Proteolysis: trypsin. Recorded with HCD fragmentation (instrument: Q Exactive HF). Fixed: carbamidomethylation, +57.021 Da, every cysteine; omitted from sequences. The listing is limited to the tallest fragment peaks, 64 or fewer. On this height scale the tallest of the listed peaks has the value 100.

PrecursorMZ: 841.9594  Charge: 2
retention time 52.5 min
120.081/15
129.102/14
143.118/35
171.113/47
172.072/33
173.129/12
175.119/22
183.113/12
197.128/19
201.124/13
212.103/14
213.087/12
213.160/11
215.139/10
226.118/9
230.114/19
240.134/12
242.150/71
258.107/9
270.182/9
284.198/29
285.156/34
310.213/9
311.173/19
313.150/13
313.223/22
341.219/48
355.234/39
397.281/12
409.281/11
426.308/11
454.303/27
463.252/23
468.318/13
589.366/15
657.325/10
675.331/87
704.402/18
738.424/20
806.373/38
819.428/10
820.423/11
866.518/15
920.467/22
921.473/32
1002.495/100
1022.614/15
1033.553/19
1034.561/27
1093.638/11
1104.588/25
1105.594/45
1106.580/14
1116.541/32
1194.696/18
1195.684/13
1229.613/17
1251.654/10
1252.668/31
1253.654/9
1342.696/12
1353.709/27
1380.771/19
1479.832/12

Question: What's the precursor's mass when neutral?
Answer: Mass (neutral) 1681.904 Da, computed as (m/z − 1.00728) × 2.

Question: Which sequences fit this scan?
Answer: AVAVLLNPVMPDTSQK (highly likely, 90%)

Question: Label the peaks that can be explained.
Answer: 129.102 y1-18, 143.118 a2, 171.113 b2, 242.150 b3, 270.182 internal-VAV, 284.198 internal-AVL, 311.173 internal-NPV, 313.223 a4, 341.219 b4, 397.281 internal-AVLL, 426.308 a5, 454.303 b5, 463.252 y4, 657.325 y6-18, 675.331 y6, 806.373 y7, 1002.495 y9, 1116.541 y10, 1229.613 y11, 1342.696 y12
Another precursor seems to contribute: NGLEVDSNTIVWTAGVKPNPALAR, charge 3, m/z 841.45; its peaks: 172.072 b2, 175.119 y1, 285.156 b3, 738.424 y7, 866.518 y8, 1022.614 y10, 1194.696 y12, 1380.771 y13